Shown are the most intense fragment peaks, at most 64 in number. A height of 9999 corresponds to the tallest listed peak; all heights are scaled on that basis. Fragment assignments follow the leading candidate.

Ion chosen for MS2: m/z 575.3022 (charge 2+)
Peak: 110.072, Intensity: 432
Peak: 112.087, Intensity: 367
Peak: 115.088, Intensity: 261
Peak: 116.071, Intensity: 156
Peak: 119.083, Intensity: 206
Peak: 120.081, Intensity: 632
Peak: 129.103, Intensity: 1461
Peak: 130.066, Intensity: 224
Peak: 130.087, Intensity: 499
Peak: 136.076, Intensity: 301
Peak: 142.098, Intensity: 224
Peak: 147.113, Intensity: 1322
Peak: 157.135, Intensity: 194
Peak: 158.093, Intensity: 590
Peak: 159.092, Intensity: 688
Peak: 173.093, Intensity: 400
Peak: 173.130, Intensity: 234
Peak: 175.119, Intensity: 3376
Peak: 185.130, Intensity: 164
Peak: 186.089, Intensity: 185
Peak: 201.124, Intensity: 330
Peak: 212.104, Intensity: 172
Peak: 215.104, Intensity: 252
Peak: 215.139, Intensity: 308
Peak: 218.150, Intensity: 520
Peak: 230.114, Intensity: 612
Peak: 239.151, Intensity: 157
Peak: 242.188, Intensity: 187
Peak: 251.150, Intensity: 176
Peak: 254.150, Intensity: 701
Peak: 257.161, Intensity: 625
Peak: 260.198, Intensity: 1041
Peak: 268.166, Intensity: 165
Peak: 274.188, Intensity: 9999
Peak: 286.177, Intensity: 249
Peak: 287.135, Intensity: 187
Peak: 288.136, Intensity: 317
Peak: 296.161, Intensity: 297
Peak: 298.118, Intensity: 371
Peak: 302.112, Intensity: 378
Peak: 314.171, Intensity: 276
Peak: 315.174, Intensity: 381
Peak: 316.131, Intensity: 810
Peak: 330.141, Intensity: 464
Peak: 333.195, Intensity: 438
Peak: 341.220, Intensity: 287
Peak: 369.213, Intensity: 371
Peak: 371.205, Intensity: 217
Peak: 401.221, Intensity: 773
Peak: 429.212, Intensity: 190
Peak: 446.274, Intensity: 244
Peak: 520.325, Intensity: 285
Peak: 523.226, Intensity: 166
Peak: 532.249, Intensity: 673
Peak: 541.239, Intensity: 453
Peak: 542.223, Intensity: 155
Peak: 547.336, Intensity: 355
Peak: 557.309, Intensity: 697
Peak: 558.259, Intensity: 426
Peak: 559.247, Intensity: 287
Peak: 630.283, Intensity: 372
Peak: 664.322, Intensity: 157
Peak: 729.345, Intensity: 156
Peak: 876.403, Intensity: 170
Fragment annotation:
175.119	y1 +R
274.188	y2 +V
520.325	y4 +VF
371.205	b3 +RVD
630.283	b6 +GSD
729.345	b7 +V
158.093	y1-NH3
257.161	y2-NH3
239.151	b2-NH3
215.104	internal VD
112.087	R-NH3 immonium
120.081	F immonium
Possible peptides:
1. RVDGSDVFVR	confident
Mods: none
Formula: C49H80N16O16
Calculated monoisotopic mass: 1148.5938 Da
Mass error: -3.5 ppm
Share of listed intensity explained: 45%
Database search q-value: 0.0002
Neutral mass: 1148.590 Da

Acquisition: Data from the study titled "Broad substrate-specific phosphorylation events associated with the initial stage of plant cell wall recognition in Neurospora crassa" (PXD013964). Species sampled: Neurospora crassa. The sample: strain: FGSC 2489; genotype: wild type; medium: Vogel's salts, pre-grown on 2% sucrose; treatment: cellobiose; dose: 0.5%; time: 2 minute. Proteins were digested with trypsin. Mass spectrometer: Q Exactive.